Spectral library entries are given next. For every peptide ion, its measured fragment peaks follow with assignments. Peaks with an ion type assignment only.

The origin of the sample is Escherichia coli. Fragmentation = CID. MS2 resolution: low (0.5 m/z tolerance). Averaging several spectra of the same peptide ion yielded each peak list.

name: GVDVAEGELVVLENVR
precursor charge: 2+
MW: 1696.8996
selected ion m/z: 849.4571
n & mz & intensity & ion \\
1 & 388.3 & 214 & y3 \\
2 & 517.3 & 999 & y4 \\
3 & 518.4 & 196 & y4 iso1 \\
4 & 630.3 & 871 & y5 \\
5 & 631.3 & 271 & y5 iso1 \\
6 & 729.3 & 854 & y6 \\
7 & 730.3 & 338 & y6 iso1 \\
8 & 757.1 & 110 & b8 \\
9 & 828.5 & 499 & y7 \\
10 & 870.4 & 164 & b9 \\
11 & 941.5 & 240 & y8 \\
12 & 951.5 & 90 & b10-H2O \\
13 & 969.3 & 645 & b10 \\
14 & 970.3 & 264 & b10 iso1 \\
15 & 1068.3 & 740 & b11 \\
16 & 1069.4 & 276 & b11 iso1 \\
17 & 1127.4 & 230 & y10 \\
18 & 1128.4 & 185 & y10 iso1 \\
19 & 1181.5 & 548 & b12 \\
20 & 1182.4 & 346 & b12 iso1 \\
21 & 1256.7 & 84 & y11 \\
22 & 1310.4 & 222 & b13 \\
23 & 1311.4 & 126 & b13 iso1 \\
24 & 1327.6 & 158 & y12 \\
25 & 1424.4 & 96 & b14 \\
Estimated confidence: 99%